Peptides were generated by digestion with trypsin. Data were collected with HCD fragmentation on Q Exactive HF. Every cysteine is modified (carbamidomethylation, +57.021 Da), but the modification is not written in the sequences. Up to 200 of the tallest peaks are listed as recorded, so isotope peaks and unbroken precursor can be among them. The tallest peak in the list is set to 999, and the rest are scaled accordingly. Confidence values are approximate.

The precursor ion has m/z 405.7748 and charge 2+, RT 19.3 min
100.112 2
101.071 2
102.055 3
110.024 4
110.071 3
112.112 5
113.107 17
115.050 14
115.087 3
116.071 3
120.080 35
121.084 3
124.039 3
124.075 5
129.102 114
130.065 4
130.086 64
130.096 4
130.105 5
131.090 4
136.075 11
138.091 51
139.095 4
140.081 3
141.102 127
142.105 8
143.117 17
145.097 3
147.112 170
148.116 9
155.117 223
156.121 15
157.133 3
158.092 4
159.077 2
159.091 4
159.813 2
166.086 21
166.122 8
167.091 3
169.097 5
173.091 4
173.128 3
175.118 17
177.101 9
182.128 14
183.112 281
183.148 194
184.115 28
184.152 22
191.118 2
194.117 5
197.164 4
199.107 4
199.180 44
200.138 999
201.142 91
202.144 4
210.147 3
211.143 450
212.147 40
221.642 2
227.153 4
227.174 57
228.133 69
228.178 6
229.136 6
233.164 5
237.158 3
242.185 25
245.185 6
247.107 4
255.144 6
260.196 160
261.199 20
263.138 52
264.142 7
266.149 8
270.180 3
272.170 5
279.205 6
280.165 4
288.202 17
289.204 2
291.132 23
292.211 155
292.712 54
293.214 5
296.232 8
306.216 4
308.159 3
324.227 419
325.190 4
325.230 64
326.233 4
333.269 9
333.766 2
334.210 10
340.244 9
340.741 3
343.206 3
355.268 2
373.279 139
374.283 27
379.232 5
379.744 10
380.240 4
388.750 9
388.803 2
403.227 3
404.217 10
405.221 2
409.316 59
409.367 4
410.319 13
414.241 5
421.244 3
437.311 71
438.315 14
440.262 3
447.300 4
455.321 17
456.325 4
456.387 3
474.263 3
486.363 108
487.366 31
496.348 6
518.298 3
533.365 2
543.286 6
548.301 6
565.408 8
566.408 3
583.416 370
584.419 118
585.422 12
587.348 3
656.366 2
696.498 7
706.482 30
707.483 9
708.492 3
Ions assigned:
y1-H2O	129.102
y1-NH3	130.086
y1-NH3 13C	131.090
y1	147.112
y1 13C	148.116
LP-CO internal	183.148
LP-CO internal 13C	184.152
LL-CO internal	199.180
a2	200.138
a2 13C	201.142
a2 13C2	202.144
LP internal	211.143
LP internal 13C	212.147
LL internal	227.174
b2	228.133
LL internal 13C	228.178
b2 13C	229.136
y2-H2O	242.185
y2	260.196
y2 13C	261.199
y5²⁺	292.211
y5²⁺ 13C	292.712
y5²⁺ 13C2	293.214
b3-NH3	308.159
LPL internal	324.227
LPL internal 13C	325.230
LPL internal 13C2	326.233
y6-NH3²⁺	340.244
y3-H2O	355.268
y3	373.279
y3 13C	374.283
b4-NH3	421.244
LPLL internal	437.311
LPLL internal 13C	438.315
y4	486.363
y4 13C	487.366
y5	583.416
y5 13C	584.419
y5 13C2	585.422
y6	696.498
Match: NLPLLLK (0.99)
Mods: none | Molecular formula: C39H71N9O9 | Mass error: -3.0 ppm | Order taken from the database: none